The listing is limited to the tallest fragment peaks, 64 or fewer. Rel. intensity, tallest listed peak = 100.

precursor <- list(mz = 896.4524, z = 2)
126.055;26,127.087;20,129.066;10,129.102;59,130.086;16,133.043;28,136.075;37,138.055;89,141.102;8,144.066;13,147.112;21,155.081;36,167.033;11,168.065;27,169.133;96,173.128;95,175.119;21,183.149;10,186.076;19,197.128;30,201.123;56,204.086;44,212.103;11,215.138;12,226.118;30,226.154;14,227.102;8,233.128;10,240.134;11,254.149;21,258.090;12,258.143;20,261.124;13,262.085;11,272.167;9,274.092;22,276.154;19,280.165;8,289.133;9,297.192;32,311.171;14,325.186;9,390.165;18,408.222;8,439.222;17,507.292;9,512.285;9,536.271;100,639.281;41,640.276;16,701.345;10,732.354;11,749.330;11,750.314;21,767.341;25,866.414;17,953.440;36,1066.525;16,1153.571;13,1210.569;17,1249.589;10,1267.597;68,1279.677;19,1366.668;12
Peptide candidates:
1. TVAGPVGGSLSVQCPYEK, 0.99
Modified residues: none | Elemental formula: C78H126N20O26S | Precursor mass error: +1.7 ppm | Matched intensity: 68% | Protein's organism: Homo sapiens | Order not shown by the fragments: T1-V2, A3-G4
Fragment annotation:
int(GP-CO) 127.087
int(AG) 129.066
y1-H2O 129.102
y1-NH3 130.086
imm Y 136.075
y1 147.112
int(GP) 155.081
int(PV-CO) 169.133
a2 173.128
int(PV) 197.128
b2 201.123
int(AGP) 226.118
int(PY-CO) 233.128
b3-H2O 254.149
y2-H2O 258.143
int(PY) 261.124
y2 276.154
b4-H2O 311.171
int(VAGP) 325.186
int(PYE) 390.165
b5-H2O 408.222
y3 439.222
b6-H2O 507.292
y4 536.271
y5 639.281
y14++ 732.354
y6-H2O 749.330
y6-NH3 750.314
y6 767.341
y7 866.414
y8 953.440
y9 1066.525
y10 1153.571
y11 1210.569
y12-H2O 1249.589
y12 1267.597
y13 1366.668

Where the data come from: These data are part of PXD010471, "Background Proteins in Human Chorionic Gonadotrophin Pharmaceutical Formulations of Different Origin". The sample is from Homo sapiens. Proteolytic enzyme: trypsin. The instrument in this experiment was Q Exactive; ions were fragmented by HCD.